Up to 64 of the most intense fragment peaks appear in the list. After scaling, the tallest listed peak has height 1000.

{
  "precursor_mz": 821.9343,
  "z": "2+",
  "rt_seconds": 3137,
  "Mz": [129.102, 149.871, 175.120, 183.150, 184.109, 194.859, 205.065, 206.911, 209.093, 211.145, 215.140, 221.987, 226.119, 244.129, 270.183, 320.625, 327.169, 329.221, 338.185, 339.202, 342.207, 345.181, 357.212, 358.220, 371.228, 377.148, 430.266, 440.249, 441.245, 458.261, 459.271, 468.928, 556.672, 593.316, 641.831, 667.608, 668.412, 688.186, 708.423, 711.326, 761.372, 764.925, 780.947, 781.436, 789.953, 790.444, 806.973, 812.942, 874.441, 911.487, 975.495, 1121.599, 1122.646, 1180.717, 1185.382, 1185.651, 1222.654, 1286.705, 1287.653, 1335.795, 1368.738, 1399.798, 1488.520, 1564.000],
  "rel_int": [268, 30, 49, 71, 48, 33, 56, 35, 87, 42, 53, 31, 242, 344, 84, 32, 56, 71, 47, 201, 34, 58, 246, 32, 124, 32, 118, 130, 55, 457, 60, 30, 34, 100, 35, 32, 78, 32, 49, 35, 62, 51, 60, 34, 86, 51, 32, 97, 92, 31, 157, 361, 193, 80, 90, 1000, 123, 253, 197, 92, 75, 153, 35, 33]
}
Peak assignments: y1 +R at 175.120 | y2 +Y at 338.185 | b2 +DK at 244.129 | b3 +L at 357.212 | b4 +T at 458.261 | y9-CH4SO at 1121.599 | y10-CH4SO at 1222.654 | b2-H2O at 226.119 | b3-H2O at 339.202 | b4-H2O at 440.249 | b11-H2O at 1287.653 | a3 at 329.221 | a4 at 430.266
Leading candidate: DKLTPITIFM[Oxidation]EYR
Estimated confidence: probable, 90%
Modifications: oxidation on M10
Formula: C75H119N17O22S
Calculated monoisotopic mass: 1641.8436 Da
Precursor mass error: +6.3 ppm
Explained intensity: 37%
Source protein: Integrin alpha-V (ITGAV, P06756)
Location: 580-592
Taxon: Homo sapiens

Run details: The sample was prepared from Homo sapiens. Protease for the digest: trypsin. Ions fragmented via HCD.